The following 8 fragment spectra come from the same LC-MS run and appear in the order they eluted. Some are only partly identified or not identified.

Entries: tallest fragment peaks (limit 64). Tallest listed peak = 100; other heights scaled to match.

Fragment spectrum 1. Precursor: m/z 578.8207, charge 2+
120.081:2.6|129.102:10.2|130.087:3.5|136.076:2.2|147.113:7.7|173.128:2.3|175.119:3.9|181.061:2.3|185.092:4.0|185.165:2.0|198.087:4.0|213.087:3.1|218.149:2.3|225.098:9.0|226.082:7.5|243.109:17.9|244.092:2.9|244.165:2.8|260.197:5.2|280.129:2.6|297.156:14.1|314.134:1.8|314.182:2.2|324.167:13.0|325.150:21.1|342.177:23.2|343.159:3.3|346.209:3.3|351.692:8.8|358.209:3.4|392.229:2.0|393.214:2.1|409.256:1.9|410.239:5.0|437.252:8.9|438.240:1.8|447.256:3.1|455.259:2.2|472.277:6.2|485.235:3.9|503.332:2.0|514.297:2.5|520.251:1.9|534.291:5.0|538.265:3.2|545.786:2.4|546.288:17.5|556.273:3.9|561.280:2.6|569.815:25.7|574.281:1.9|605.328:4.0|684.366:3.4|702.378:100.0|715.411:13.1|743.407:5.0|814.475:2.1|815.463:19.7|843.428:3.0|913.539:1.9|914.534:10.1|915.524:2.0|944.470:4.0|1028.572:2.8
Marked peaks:
ion	m/z
y1 +K	147.113
y2 +A	218.149
y4 +GA	346.209
y5 +T	447.256
y6 +S	534.291
y7 +A	605.328
y8 +P	702.378
y8²⁺	351.692
y9 +I	815.463
y10 +V	914.534
y11 +N	1028.572
b2 +QN	243.109
b3 +V	342.177
b4 +I	455.259
y1-H2O	129.102
y1-NH3	130.087
y8-H2O	684.366
b2-H2O	225.098
b2-NH3	226.082
b3-H2O	324.167
b3-NH3	325.150
b4-H2O	437.252
a3	314.182
precursor-H2O²⁺	569.815
int. PASTGA	485.235
Peptide: QNVIPASTGAAK
Confidence in the match: secure, 99%
Error: +1.8 ppm
Intensity explained: 68%
Bonds covered: 10 of 11
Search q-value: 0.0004

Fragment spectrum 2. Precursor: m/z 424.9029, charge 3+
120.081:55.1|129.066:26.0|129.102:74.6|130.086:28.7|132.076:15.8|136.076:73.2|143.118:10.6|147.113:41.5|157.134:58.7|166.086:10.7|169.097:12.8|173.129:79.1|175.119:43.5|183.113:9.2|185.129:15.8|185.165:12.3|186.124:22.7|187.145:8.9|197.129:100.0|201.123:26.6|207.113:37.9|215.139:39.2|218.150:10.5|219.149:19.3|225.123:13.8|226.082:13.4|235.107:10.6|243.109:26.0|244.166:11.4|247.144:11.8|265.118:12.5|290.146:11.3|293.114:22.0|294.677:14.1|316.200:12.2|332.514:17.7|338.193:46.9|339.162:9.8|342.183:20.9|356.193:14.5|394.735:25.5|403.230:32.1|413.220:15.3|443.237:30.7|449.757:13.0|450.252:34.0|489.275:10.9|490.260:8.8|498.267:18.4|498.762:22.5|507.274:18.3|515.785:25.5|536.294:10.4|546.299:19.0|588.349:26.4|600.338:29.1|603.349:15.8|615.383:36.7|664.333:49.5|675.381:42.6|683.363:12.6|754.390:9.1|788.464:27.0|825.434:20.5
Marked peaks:
ion	m/z
y1 +R	175.119
y4 +NSI	489.275
y5 +G	546.299
y6 +H	683.363
y6²⁺	342.183
y7 +A	754.390
y8 +A	825.434
y8²⁺	413.220
y10²⁺ +FV	536.294
b2 +TV	201.123
b2-H2O	183.113
a2	173.129
Imm-F	120.081
Peptide: TVFVAAHGNSIR picked at isotope +1
Confidence in the match: probable, 95%
Intensity explained: 20%
Bonds covered: 7 of 11
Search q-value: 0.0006

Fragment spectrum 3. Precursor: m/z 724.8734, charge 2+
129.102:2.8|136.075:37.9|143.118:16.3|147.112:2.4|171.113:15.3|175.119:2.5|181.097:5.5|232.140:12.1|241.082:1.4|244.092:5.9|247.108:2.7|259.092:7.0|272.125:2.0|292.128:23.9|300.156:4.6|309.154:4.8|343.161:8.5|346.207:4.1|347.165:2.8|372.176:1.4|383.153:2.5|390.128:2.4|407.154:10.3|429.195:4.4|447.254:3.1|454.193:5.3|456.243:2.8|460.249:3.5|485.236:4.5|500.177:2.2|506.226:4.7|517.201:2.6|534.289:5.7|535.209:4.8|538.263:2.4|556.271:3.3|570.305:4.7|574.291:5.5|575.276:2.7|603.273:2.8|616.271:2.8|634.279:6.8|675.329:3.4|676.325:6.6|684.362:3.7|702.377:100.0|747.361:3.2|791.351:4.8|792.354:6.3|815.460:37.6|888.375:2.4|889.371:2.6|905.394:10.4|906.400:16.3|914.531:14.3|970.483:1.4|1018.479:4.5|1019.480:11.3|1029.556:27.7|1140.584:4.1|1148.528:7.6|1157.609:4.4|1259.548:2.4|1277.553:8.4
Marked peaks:
ion	m/z
y1 +K	147.112
y4 +GAA	346.207
y5 +T	447.254
y6 +S	534.289
y8 +PA	702.377
y9 +I	815.460
y10 +V	914.531
y11 +N[Deamidated]	1029.556
y12 +Q	1157.609
b3 +GAY	292.128
b5 +QN[Deamidated]	535.209
b6 +V	634.279
b7 +I	747.361
y1-H2O	129.102
y8-H2O	684.362
y12-NH3	1140.584
y12-H2O²⁺	570.305
b5-H2O	517.201
b6-H2O	616.271
int. QN[Deamidated]	244.092
int. QN[Deamidated]V	343.161
int. YQN[Deamidated]	407.154
int. QN[Deamidated]VI	456.243
int. PASTGA	485.236
int. YQN[Deamidated]V	506.226
Imm-Y	136.075
Peptide: GAYQN[Deamidated]VIPASTGAAK
Confidence in the match: secure, 99%
Error: +1.1 ppm
Intensity explained: 62%
Bonds covered: 9 of 14
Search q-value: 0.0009

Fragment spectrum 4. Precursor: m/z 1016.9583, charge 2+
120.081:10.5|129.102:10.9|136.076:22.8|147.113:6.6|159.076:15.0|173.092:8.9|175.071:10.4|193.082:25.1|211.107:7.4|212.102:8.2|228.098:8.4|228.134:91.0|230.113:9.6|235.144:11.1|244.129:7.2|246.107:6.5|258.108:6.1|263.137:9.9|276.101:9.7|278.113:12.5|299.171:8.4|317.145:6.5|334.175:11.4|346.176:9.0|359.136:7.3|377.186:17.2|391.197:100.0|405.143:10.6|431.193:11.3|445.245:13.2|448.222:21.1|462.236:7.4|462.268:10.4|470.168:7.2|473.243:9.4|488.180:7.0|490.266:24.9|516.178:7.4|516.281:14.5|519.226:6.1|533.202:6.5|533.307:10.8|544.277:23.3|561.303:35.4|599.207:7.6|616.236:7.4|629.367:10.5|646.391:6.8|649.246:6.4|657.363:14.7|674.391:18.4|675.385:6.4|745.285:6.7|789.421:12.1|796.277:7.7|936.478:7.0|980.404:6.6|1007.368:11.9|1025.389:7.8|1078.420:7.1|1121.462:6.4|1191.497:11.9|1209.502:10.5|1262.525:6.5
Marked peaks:
ion	m/z
y2 +SS	193.082
b2 +LN	228.134
b3 +Y	391.197
b4 +V	490.266
b5 +A	561.303
b6 +L	674.391
b7 +D	789.421
b8 +F	936.478
y2-H2O	175.071
y3-H2O	246.107
y4-H2O	317.145
b2-NH3	211.107
b4-NH3	473.243
b5-NH3	544.277
b6-NH3	657.363
a4	462.268
a5	533.307
a6	646.391
int. AS	159.076
int. TA	173.092
int. QT-H2O	212.102
int. QT	230.113
int. YV-CO	235.144
int. TAA	244.129
int. EQ	258.108
int. YV	263.137
int. M[Oxidation]Q	276.101
int. NY	278.113
int. YVA	334.175
int. QEM[Oxidation]	405.143
int. NYVA	448.222
int. QEM[Oxidation]Q	533.202
Imm-F	120.081
Imm-Y	136.076
Peptide: LNYVALDFEQEM[Oxidation]QTAASS
Confidence in the match: probable, 90%
Error: -3.7 ppm
Intensity explained: 70%
Bonds covered: 8 of 17
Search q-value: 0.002

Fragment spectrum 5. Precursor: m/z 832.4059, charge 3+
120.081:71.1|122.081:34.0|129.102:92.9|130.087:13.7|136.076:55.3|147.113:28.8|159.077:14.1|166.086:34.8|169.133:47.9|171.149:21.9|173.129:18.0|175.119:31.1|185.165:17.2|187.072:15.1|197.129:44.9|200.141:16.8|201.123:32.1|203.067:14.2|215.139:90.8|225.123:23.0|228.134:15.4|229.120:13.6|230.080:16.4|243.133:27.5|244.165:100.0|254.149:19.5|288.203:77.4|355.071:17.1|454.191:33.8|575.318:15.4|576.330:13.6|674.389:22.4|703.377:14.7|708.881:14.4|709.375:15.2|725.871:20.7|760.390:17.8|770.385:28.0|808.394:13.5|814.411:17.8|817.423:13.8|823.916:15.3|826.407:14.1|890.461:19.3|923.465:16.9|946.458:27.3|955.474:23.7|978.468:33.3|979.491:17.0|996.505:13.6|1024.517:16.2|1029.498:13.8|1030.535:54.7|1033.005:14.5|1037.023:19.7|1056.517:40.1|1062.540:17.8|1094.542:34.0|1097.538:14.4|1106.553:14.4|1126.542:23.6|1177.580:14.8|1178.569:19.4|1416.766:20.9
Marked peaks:
ion	m/z
y1 +K	147.113
y2 +P	244.165
y19²⁺	978.468
y21²⁺ +GV	1056.517
b2 +GE	187.072
b13	1024.517
y1-H2O	129.102
y1-NH3	130.087
y22-NH3²⁺	1097.538
a2	159.077
precursor-NH3³⁺	826.407
int. VAG	228.134
int. PVG	254.149
Imm-F	120.081
Imm-Y	136.076
Peptide: GEPVGVGSVAGGGRYDNLVGM[Oxidation]FDPK picked at isotope +1
Confidence in the match: favoured, 75%

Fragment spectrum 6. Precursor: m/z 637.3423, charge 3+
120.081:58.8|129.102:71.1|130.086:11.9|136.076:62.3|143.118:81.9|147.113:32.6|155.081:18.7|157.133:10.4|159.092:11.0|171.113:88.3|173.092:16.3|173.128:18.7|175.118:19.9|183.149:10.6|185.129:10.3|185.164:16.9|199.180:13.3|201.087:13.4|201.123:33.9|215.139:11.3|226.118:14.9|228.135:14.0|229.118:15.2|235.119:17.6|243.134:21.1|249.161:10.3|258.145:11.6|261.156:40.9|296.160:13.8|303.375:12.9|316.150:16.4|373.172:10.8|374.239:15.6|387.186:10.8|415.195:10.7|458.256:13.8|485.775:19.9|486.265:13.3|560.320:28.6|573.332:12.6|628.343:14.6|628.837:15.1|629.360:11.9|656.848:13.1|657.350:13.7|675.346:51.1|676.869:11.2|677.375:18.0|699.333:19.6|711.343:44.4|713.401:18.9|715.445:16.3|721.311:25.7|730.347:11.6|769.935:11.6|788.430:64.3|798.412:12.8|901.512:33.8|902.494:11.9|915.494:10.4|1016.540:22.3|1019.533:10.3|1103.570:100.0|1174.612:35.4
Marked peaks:
ion	m/z
y1 +K	147.113
y6	721.311
b7	715.445
y1-H2O	129.102
y1-NH3	130.086
y2-H2O	258.145
y3-H2O²⁺	173.092
Imm-F	120.081
Peptide: KGVLFAVPGAFTPTC[Carbamidomethyl]SEK picked at isotope +1
Confidence in the match: uncertain, 40%
Next best: NLSFSRAFAKEVWQVK - outside chance, 20%

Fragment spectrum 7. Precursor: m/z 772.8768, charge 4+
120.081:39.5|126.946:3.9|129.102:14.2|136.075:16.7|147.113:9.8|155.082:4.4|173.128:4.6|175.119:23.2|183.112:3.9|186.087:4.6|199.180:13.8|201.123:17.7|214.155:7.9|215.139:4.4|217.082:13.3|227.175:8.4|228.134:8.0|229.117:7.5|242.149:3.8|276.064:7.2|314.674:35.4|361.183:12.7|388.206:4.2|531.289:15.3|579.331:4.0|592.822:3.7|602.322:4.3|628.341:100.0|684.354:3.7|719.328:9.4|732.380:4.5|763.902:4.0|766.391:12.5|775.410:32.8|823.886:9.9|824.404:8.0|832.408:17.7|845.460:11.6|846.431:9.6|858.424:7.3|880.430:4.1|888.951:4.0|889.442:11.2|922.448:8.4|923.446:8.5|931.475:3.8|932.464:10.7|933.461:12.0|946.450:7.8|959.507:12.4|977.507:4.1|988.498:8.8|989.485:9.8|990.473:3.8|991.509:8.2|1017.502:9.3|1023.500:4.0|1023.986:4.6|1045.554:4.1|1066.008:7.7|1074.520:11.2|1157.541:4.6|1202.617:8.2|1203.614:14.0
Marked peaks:
ion	m/z
y1 +R	175.119
y3 +AD	361.183
y5 +GI	531.289
y6 +P	628.341
y6²⁺	314.674
y7 +F	775.410
y7²⁺	388.206
y8 +M[Oxidation]	922.448
y9 +T	1023.500
b2 +C[Carbamidomethyl]D	276.064
b14²⁺	832.408
b15²⁺ +L	888.951
b16²⁺ +S	932.464
b18²⁺ +GG	989.485
b26³⁺	933.461
b14-NH3²⁺	823.886
b15-NH3²⁺	880.430
b19-H2O²⁺	1023.986
b20-H2O²⁺	1074.520
int. PG	155.082
int. TV-CO	173.128
int. TV-H2O	183.112
int. AN	186.087
int. TV	201.123
int. DI	229.117
int. GIA	242.149
Imm-F	120.081
Imm-Y	136.075
y8 M+1	923.446
Peptide: C[Carbamidomethyl]DVDIRKDLYANTVLSGGSTM[Oxidation]FPGIADR picked at isotope +1
Confidence in the match: probable, 90%
Intensity explained: 62%
Bonds covered: 13 of 27
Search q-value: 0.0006

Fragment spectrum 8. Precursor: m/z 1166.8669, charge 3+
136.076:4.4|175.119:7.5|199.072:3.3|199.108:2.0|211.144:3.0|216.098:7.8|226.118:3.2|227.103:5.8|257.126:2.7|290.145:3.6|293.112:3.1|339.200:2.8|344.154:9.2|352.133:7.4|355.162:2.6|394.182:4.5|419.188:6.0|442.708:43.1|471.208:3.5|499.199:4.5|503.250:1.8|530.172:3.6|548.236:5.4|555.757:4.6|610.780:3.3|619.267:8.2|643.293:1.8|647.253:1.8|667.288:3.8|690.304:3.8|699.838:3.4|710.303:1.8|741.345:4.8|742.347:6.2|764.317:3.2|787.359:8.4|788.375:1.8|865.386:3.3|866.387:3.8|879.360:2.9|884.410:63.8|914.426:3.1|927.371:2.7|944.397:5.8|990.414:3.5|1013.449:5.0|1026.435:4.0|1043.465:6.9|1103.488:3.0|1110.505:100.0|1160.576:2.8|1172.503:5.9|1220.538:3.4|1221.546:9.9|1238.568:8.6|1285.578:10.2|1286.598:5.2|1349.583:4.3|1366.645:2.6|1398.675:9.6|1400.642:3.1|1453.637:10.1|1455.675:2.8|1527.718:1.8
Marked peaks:
ion	m/z
y1 +R	175.119
y2 +D	290.145
y3 +E	419.188
y4 +E	548.236
y5 +A	619.267
y6 +A	690.304
y7 +P	787.359
y7²⁺	394.182
y8 +P	884.410
y8²⁺	442.708
y9 +E	1013.449
y10 +P	1110.505
y10²⁺	555.757
y11 +Q	1238.568
b3 +FGM[Oxidation]	352.133
b4 +F	499.199
b6 +PA	667.288
b8 +NY	944.397
b9 +V	1043.465
b10 +E	1172.503
b11 +L	1285.578
b12 +I	1398.675
b13 +E	1527.718
y11-NH3	1221.546
y11-H2O²⁺	610.780
y12-NH3	1349.583
b8-NH3	927.371
b9-NH3	1026.435
a4	471.208
int. PE-CO	199.108
int. SQ	216.098
int. QP	226.118
int. PE	227.103
int. QQ	257.126
int. SQQ	344.154
int. QPE	355.162
Imm-Y	136.076
Peptide: FGM[Oxidation]FPANYVELIEDSSEVSQQPEPPAAEEDR picked at isotope +1
Confidence in the match: secure, 99%
Intensity explained: 81%
Bonds covered: 20 of 30
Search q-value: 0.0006

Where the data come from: Proteolysis was carried out with trypsin. Fragmentation = HCD.